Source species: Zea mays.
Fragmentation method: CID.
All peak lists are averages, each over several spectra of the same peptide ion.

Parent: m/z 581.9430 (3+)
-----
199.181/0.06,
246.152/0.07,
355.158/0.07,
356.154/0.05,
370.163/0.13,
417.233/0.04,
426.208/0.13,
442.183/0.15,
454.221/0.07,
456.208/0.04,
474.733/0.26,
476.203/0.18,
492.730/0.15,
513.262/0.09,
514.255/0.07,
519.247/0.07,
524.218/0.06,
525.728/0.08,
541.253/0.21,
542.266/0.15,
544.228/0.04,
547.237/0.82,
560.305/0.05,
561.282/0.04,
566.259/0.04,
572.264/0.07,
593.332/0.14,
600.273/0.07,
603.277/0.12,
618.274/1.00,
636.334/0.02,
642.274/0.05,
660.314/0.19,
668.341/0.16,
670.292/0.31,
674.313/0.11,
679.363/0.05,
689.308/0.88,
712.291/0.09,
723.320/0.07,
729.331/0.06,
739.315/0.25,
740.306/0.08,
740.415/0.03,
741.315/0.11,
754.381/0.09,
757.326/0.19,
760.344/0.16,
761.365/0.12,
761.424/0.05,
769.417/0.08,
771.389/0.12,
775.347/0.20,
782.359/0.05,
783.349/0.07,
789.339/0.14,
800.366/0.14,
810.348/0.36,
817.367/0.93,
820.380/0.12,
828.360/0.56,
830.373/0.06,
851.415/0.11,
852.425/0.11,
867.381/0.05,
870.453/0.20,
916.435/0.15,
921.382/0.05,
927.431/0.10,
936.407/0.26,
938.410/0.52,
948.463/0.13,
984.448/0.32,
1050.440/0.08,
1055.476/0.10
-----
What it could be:
* SPQEVESAVGAAAADDAR (firm, 99%)
Chemical formula: C70H114N22O30
Share of listed intensity explained: 58%
Bond coverage: 12 of 17
Identified fragments:
ion	m/z
y2	246.152
internal PQE	355.158
b4	442.183
internal PQEV	454.221
y4	476.203
a5	513.262
b5	541.253
y5	547.237
y6	618.274
b6	670.292
y7	689.308
a7	729.331
b7-H2O	739.315
b7-NH3	740.306
b7	757.326
y8	760.344
a8	800.366
b8-H2O	810.348
y9	817.367
b8	828.360
y10	916.435
b9	927.431
b10	984.448
b11	1055.476